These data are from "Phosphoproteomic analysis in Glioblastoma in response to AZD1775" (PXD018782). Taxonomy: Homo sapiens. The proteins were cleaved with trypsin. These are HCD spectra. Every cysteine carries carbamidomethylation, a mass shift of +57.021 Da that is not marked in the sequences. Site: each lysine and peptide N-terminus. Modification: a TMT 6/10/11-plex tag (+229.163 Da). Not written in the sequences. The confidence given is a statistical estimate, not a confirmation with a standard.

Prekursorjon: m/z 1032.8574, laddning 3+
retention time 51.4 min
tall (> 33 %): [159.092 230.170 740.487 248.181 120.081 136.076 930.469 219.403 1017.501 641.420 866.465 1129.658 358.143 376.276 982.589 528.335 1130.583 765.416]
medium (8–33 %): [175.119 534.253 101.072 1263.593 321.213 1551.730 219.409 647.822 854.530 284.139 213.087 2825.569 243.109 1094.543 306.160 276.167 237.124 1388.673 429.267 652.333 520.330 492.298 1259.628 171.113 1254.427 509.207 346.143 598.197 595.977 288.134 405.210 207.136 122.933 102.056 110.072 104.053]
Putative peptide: AQVLVNQFWETYEELSPWIEETR, 99%
Mass error: +2.0 ppm
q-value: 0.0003
Residues the ladder does not order: A1-Q2, W9-T11, P17-I19
Identified fragments:
* 101.072 = immonium Q
* 102.056 = immonium E
* 120.081 = immonium F
* 136.076 = immonium Y
* 159.092 = immonium W
* 175.119 = y1
* 230.170 = cleaved tag
* 243.109 = internal NQ
* 276.167 = y2
* 284.139 = internal PW
* 405.210 = y3
* 429.267 = b2
* 528.335 = b3
* 534.253 = y4
* 641.420 = b4
* 740.487 = b5
* 854.530 = b6
* 930.469 = y7
* 982.589 = b7
* 1017.501 = y8
* 1129.658 = b8
* 1130.583 = y9
* 1259.628 = y10
* 1388.673 = y11
* 1551.730 = y12